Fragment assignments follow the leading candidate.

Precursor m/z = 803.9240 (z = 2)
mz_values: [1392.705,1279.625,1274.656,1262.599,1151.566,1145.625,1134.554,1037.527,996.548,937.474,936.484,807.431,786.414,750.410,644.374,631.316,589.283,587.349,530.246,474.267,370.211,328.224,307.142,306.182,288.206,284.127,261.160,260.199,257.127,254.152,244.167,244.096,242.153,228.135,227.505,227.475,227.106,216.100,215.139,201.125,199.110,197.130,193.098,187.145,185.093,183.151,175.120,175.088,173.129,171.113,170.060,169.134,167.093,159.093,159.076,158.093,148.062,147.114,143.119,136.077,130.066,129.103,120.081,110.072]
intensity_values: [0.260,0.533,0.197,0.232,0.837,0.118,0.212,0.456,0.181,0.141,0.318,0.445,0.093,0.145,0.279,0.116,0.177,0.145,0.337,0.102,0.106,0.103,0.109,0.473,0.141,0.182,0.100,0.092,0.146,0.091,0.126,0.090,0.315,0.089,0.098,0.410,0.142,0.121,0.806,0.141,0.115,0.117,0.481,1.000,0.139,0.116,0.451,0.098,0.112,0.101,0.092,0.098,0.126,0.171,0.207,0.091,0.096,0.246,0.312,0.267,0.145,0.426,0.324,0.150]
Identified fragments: {"y1 +R": 175.120, "y2 +I": 288.206, "y3 +E(cam)": 474.267, "y4 +L": 587.349, "y5 +G": 644.374, "y6 +Y": 807.431, "y7 +E": 936.484, "y8 +T": 1037.527, "y9 +N": 1151.566, "y10 +Q": 1279.625, "y11 +L": 1392.705, "b2 +TL": 215.139, "b3 +L": 328.224, "y1-17": 158.093, "y9-17": 1134.554, "y10-17": 1262.599, "y10-18(2+)": 631.316, "b2-18": 197.130, "a2": 187.145, "internal-GL-28": 143.119, "internal-GL": 171.113, "internal-NT": 216.100, "internal-LQ": 242.153, "immonium Y": 136.077}
Match: TLLQNTEYGLE(cam)IR (confidence 0.90)
Modified residues: carbamidomethylation on E11; Formula: C70H115N19O24; Calculated monoisotopic mass: 1605.8362 Da; Precursor mass error: -1.7 ppm; Backbone bonds with an ion: 11 of 12; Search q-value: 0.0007; Measured neutral mass: 1605.833 Da; Residues whose order the peaks leave open: T1-L2

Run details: Digestion protease: trypsin. The instrument in this experiment was Q Exactive HF; ions were fragmented by HCD.